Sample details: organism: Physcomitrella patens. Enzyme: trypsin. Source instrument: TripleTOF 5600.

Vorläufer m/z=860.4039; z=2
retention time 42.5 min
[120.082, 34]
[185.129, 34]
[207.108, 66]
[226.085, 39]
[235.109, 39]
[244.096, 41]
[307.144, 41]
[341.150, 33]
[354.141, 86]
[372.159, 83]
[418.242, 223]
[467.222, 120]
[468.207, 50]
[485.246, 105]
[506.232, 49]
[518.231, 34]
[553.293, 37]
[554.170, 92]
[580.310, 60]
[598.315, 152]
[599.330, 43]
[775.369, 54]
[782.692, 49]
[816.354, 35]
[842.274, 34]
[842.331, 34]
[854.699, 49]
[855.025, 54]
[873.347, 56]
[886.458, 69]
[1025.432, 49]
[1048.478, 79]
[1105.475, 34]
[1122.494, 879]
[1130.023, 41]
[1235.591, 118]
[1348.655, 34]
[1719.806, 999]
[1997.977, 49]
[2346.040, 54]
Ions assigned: {"307.144": "y2 +C[Carbamidomethyl]K", "506.232": "y4 +QA", "1025.432": "y8", "1122.494": "y9 +P", "1235.591": "y10 +L", "1348.655": "y11 +L", "244.096": "b2 +EN", "598.315": "b5 +QLL", "1105.475": "y9-NH3", "226.085": "b2-H2O", "354.141": "b3-H2O", "467.222": "b4-H2O", "468.207": "b4-NH3", "580.310": "b5-H2O", "1719.806": "parent", "120.082": "imm. F"}
Putative peptide: ENQLLPENFEQAC[Carbamidomethyl]K
How sure: confident, 99%
Elemental formula: C73H114N20O26S; Monoisotopic mass: 1718.7934 Da; Explained intensity: 66%; Cleavages seen: 7 of 13; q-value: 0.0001; Observed mass: 1718.793 Da; Order not fixed by the main ion series: E1-N2, E7-E10, Q11-A12, C13-K14